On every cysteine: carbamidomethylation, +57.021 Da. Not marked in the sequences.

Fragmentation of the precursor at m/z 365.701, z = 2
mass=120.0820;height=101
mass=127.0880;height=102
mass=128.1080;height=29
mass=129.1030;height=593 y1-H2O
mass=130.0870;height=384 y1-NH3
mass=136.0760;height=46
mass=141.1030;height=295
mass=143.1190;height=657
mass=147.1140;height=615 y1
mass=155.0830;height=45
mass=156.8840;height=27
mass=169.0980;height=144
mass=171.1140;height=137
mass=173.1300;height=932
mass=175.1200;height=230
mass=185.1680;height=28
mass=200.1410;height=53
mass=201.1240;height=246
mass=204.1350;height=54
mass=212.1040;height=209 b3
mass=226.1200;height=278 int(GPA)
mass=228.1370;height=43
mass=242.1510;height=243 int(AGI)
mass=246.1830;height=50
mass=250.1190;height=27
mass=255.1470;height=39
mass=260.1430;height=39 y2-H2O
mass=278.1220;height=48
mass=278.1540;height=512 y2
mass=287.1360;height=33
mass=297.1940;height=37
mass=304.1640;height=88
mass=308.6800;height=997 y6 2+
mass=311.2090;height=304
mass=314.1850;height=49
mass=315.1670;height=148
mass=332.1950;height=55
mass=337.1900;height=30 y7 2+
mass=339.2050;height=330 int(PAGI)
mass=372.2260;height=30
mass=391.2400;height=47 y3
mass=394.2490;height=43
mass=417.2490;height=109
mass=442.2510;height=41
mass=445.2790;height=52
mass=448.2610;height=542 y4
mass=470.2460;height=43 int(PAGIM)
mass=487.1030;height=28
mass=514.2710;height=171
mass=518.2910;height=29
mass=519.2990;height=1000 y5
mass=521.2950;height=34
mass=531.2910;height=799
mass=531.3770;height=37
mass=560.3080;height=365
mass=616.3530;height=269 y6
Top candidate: GGPAGIMK, 0.99
Modifications: none | Formula: C31H55N9O9S | Share of listed intensity explained: 51% | Backbone bonds with an ion: 7 of 7 | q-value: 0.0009 | Neutral mass: 729.387 Da

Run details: The material is from Arabidopsis thaliana. Sample details: strain: Col-0; genotype: wild type; material: seedlings (cotyledons); treatment: lincomycin; time: 6 days after sowing; extract: soluble protein fraction. Digestion: trypsin. The spectra were recorded on Q Exactive.